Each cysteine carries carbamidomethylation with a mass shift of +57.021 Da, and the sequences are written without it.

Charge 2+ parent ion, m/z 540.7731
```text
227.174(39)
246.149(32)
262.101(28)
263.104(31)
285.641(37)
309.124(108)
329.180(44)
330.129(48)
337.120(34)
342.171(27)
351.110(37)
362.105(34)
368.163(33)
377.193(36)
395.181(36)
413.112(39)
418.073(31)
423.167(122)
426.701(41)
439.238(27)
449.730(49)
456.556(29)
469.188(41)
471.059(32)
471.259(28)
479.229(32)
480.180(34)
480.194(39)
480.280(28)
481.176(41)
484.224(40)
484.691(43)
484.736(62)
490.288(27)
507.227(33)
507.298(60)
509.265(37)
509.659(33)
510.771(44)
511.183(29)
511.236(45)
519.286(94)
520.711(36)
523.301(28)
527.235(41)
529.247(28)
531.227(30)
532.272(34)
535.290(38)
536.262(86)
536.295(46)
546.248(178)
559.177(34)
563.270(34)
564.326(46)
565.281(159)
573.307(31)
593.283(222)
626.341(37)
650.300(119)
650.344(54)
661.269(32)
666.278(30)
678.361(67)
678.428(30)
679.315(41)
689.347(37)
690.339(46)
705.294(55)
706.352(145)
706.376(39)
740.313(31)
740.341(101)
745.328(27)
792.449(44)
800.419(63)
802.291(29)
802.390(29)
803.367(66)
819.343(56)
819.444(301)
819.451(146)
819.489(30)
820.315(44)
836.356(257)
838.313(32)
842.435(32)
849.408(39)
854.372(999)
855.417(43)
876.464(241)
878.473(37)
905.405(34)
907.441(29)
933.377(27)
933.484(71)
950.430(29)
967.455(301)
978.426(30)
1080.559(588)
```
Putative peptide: IINGHNGIGGE
Estimated confidence: near certain, 99%
Modifications: none; Precursor error: -4.0 ppm; Backbone bonds with an ion: 8 of 10; Organism: Caulobacter vibrioides; Neutral mass: 1079.532 Da; Cleavage: one end was not made by the enzyme
Assigned peaks:
262.10,y3
546.25,y6
740.34,y8
854.37,y9
967.46,y10
484.22,y10(2+)
227.17,b2
535.29,b5
706.35,b7
819.44,b8
876.46,b9
933.48,b10
666.28,y7-NH3
836.36,y9-H2O
950.43,y10-NH3
507.30,a5
678.36,a7

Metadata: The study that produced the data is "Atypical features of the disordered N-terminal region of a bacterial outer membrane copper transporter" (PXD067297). The analysed material came from Caulobacter vibrioides NA1000. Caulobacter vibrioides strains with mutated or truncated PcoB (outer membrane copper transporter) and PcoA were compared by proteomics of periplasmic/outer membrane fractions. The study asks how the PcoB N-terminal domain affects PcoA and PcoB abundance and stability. Recorded for this sample: strain: NA1000; medium: PYE. Protein digestion was performed with trypsin. What were the spectra measured on? timsTOF Pro.